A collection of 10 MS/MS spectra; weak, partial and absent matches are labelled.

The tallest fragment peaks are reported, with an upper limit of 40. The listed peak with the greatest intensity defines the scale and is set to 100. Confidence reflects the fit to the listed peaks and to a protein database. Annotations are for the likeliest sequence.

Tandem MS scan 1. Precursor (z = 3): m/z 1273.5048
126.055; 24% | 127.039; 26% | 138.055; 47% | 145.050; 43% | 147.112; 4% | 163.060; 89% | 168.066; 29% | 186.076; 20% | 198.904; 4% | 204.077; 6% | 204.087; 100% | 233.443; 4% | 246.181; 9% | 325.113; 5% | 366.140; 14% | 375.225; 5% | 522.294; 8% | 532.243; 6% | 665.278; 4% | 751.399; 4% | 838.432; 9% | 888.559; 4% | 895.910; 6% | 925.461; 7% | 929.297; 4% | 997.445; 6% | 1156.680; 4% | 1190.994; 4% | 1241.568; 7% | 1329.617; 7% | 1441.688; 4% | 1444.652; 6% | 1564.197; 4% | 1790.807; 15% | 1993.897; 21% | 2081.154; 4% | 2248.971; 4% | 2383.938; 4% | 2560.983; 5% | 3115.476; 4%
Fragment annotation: ox HexNAc fragment (138.055) | y1 (147.112) | ox HexNAc-2H2O (168.066) | ox HexNAc-H2O (186.076) | ox HexNAc (204.087) | y2 (246.181) | ox HexHexNAc (366.140) | y3 (375.225) | y4 (522.294) | b5-H2O (532.243) | b6 (665.278) | y6 (751.399) | y7 (838.432) | Y0^2+ (895.910) | y8 (925.461) | Y1^2+ (997.445) | y11 (1241.568) | y13 (1441.688) | Y0 (1790.807) | Y1 (1993.897)
Top hit: FSDSLDSN(+2026.69)SSTQFEVK picked at isotope +1, good, 90%

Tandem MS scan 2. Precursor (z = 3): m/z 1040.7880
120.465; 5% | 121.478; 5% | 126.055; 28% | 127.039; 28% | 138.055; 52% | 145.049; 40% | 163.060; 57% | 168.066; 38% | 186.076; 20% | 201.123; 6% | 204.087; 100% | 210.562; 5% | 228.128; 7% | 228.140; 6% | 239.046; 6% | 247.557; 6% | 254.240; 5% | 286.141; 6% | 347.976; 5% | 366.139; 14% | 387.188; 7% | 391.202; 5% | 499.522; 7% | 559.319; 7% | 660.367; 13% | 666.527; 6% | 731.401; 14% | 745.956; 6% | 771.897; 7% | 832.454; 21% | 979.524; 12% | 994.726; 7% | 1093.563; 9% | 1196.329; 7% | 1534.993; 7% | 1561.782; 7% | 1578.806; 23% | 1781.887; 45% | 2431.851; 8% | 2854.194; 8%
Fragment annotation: ox HexNAc fragment (138.055) | ox HexNAc-2H2O (168.066) | ox HexNAc-H2O (186.076) | b2 (201.123) | ox HexNAc (204.087) | internal GEV (286.141) | ox HexHexNAc (366.139) | b4 (387.188) | y5 (559.319) | y6 (660.367) | y7 (731.401) | y8 (832.454) | y9 (979.524) | y10 (1093.563) | Y0 (1578.806) | Y1 (1781.887)
Top hit: SLGEVN(+1540.53)FTATAEALR picked at isotope +1, good, 90%

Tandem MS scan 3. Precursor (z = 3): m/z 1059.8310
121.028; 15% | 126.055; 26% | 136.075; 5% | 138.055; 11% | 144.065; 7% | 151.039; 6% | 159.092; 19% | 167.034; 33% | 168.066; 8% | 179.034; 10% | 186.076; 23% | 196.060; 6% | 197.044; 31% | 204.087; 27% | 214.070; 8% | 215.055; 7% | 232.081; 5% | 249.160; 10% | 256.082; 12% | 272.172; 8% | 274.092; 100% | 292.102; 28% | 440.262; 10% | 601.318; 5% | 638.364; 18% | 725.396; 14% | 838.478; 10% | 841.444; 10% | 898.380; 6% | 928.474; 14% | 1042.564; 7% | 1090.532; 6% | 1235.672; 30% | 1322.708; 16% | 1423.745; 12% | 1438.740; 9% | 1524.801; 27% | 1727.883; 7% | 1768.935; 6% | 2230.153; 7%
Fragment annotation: imm(Y) (136.075) | ox HexNAc fragment (138.055) | ox HexNAc fragment (144.065) | imm(W) (159.092) | ox HexNAc-2H2O (168.066) | ox HexNAc-H2O (186.076) | ox HexNAc (204.087) | a2 (249.160) | y2 (272.172) | ox NeuAc-H2O (274.092) | ox NeuAc (292.102) | y4 (440.262) | y6 (638.364) | y7 (725.396) | y8 (838.478) | y12 (1235.672) | y13 (1322.708) | y14 (1423.745) | y15 (1524.801) | Y0 (2230.153)
Top hit: LYWGSVTTSPSNVLSPTPAPR plus O-linked sugar of composition HexNAc1Hex1NeuAc2 (+947.323 Da), site not determined, good, 90%

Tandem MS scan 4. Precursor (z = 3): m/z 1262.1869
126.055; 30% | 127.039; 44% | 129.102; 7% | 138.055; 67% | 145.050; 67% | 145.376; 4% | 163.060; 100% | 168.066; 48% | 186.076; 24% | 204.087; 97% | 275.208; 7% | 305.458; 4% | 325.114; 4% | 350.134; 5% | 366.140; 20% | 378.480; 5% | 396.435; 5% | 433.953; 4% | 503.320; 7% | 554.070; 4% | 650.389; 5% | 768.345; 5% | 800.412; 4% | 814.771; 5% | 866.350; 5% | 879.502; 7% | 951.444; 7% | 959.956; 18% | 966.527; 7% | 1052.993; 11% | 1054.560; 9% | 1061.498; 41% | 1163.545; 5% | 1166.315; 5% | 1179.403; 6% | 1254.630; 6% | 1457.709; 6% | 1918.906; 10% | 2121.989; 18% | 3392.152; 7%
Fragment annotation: y1-H2O (129.102) | ox HexNAc fragment (138.055) | ox HexNAc-2H2O (168.066) | ox HexNAc-H2O (186.076) | ox HexNAc (204.087) | y2 (275.208) | b3 (350.134) | ox HexHexNAc (366.140) | y4 (503.320) | y5 (650.389) | b8 (866.350) | y7 (879.502) | Y0^2+ (959.956) | y8 (966.527) | Y1^2+ (1061.498) | y11 (1254.630) | Y0 (1918.906) | Y1 (2121.989)
Top hit: FSDSLDSN(+1864.63)SSTQFEVKK picked at isotope +1, good, 90%

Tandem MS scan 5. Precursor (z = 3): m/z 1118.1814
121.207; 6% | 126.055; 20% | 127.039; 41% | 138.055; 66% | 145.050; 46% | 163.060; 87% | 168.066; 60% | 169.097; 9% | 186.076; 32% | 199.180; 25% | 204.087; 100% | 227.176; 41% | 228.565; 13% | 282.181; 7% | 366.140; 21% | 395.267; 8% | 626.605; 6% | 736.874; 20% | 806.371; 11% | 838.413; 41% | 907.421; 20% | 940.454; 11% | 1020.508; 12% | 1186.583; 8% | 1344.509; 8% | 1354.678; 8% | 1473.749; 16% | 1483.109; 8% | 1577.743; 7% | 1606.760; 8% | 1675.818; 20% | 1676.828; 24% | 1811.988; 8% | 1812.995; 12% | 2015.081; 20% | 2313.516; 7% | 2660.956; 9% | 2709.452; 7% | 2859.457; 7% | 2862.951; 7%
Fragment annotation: ox HexNAc fragment (138.055) | ox HexNAc-2H2O (168.066) | internal PA (169.097) | ox HexNAc-H2O (186.076) | a2 (199.180) | ox HexNAc (204.087) | b2 (227.176) | internal IPA (282.181) | ox HexHexNAc (366.140) | internal LIPA (395.267) | y13^2+ (736.874) | y6 (806.371) | y7 (907.421) | y8 (1020.508) | Y0 (1811.988) | Y0 isotope (1812.995) | Y1 (2015.081)
Top hit: ILIPALGN(+1540.53)ITYDFSFK, good, 90%

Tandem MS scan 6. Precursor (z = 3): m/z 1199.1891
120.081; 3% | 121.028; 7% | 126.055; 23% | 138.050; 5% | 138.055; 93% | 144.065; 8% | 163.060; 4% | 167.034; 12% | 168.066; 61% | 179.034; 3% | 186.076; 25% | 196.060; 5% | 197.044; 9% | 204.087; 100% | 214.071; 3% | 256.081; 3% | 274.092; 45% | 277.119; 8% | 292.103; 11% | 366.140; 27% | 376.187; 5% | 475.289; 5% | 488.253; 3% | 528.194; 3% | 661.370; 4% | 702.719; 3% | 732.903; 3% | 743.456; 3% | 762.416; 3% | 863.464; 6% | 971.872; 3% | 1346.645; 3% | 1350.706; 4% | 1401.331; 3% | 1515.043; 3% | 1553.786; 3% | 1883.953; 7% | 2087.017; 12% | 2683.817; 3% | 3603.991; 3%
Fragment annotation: none made
Top hit: no confident match

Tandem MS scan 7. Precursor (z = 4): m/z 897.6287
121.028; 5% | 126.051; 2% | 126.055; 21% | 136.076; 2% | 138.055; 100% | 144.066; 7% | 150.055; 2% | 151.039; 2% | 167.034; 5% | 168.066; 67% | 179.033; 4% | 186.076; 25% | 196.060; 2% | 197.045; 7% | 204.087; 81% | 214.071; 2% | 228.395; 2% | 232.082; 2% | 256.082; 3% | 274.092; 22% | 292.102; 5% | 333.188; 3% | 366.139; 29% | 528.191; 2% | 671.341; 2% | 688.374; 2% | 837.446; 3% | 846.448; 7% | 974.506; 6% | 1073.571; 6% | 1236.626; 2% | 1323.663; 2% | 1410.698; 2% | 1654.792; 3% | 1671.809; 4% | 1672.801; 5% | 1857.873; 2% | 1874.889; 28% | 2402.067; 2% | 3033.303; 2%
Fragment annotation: imm(Y) (136.076) | ox HexNAc fragment (138.055) | ox HexNAc fragment (144.066) | ox HexNAc-2H2O (168.066) | ox HexNAc-H2O (186.076) | ox HexNAc (204.087) | ox NeuAc-H2O (274.092) | ox NeuAc (292.102) | y3 (333.188) | ox HexHexNAc (366.139) | ox Hex2HexNAc (528.191) | y6-NH3 (671.341) | y6 (688.374) | y8 (846.448) | y9 (974.506) | y10 (1073.571) | y11 (1236.626) | y12 (1323.663) | y13 (1410.698) | Y0 (1671.809) | Y0 isotope (1672.801) | Y1 (1874.889) | Y4 (2402.067)
Top hit: FN(+1913.68)SSYVQGTNQITGR picked at isotope +2, good, 90%

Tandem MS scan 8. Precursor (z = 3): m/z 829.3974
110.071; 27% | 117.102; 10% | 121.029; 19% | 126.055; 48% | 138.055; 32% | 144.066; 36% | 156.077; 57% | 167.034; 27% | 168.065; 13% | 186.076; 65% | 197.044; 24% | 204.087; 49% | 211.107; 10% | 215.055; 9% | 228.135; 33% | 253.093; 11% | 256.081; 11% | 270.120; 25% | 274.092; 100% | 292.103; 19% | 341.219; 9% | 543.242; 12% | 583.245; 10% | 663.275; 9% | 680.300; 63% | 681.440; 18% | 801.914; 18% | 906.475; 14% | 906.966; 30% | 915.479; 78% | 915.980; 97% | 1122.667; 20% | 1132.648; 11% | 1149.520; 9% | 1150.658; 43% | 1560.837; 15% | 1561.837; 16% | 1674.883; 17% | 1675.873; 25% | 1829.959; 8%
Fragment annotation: imm(H) (110.071) | ox HexNAc fragment (138.055) | ox HexNAc fragment (144.066) | y1 (156.077) | ox HexNAc-2H2O (168.065) | ox HexNAc-H2O (186.076) | ox HexNAc (204.087) | b2-NH3 (211.107) | b2 (228.135) | y2-NH3 (253.093) | y2 (270.120) | ox NeuAc-H2O (274.092) | ox NeuAc (292.103) | b3 (341.219) | y5 (583.245) | y6-NH3 (663.275) | y6 (680.300) | b6 (681.440) | y15^2+ (801.914) | Y0^2+ (915.479) | Y0^2+ isotope (915.980) | a11 (1122.667) | b11-H2O (1132.648) | y11 (1149.520) | b11 (1150.658) | b15 (1560.837) | b15 isotope (1561.837) | b16 (1674.883) | b16 isotope (1675.873) | Y0 (1829.959)
Top hit: VQLALRPSPTSPPSENH + O-linked sugar of composition HexNAc1Hex1NeuAc1 (+656.228 Da) (site open), good, 90%

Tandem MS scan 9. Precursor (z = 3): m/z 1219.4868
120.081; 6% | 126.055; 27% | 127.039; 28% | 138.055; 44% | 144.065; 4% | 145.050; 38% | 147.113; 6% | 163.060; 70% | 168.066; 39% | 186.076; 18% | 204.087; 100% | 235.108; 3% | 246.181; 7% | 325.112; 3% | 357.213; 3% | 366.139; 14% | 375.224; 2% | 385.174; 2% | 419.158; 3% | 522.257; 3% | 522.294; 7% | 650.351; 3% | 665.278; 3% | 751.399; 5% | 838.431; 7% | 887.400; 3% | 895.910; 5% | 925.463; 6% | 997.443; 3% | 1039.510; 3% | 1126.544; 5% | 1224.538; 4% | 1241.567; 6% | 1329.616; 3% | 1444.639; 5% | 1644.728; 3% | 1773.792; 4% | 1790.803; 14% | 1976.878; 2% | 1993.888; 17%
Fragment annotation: imm(F) (120.081) | ox HexNAc fragment (138.055) | ox HexNAc fragment (144.065) | y1 (147.113) | ox HexNAc-2H2O (168.066) | ox HexNAc-H2O (186.076) | ox HexNAc (204.087) | b2 (235.108) | y2 (246.181) | y3-H2O (357.213) | ox HexHexNAc (366.139) | y3 (375.224) | b4-H2O (419.158) | y4 (522.294) | y5 (650.351) | b6 (665.278) | y6 (751.399) | y7 (838.431) | Y0^2+ (895.910) | y8 (925.463) | Y1^2+ (997.443) | y9 (1039.510) | y10 (1126.544) | y11-NH3 (1224.538) | y11 (1241.567) | Y0 (1790.803) | Y1 (1993.888)
Top hit: FSDSLDSN(+1864.63)SSTQFEVK picked at isotope +1, good, 90%

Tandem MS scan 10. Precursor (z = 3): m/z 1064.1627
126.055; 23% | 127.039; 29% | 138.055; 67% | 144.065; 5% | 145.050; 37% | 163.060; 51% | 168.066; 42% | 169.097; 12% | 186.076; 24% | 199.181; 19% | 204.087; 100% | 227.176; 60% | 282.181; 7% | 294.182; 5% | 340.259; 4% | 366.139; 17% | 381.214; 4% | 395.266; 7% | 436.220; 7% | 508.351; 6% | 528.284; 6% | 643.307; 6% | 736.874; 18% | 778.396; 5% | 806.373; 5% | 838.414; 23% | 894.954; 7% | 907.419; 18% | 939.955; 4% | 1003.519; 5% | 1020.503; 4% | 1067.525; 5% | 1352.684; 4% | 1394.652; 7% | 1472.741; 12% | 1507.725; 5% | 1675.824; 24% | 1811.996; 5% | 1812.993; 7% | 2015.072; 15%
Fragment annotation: ox HexNAc fragment (138.055) | ox HexNAc fragment (144.065) | ox HexNAc-2H2O (168.066) | internal PA (169.097) | ox HexNAc-H2O (186.076) | a2 (199.181) | ox HexNAc (204.087) | b2 (227.176) | internal IPA (282.181) | y2 (294.182) | b3 (340.259) | ox HexHexNAc (366.139) | y3 (381.214) | internal LIPA (395.266) | b5 (508.351) | y4 (528.284) | y5 (643.307) | y13^2+ (736.874) | y6 (806.373) | y7 (907.419) | y8 (1020.503) | y13 (1472.741) | Y0 (1811.996) | Y0 isotope (1812.993) | Y1 (2015.072)
Top hit: ILIPALGN(+1378.48)ITYDFSFK, good, 90%

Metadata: Enzyme used for proteolysis: trypsin. Tandem mass spectra were obtained on Q Exactive.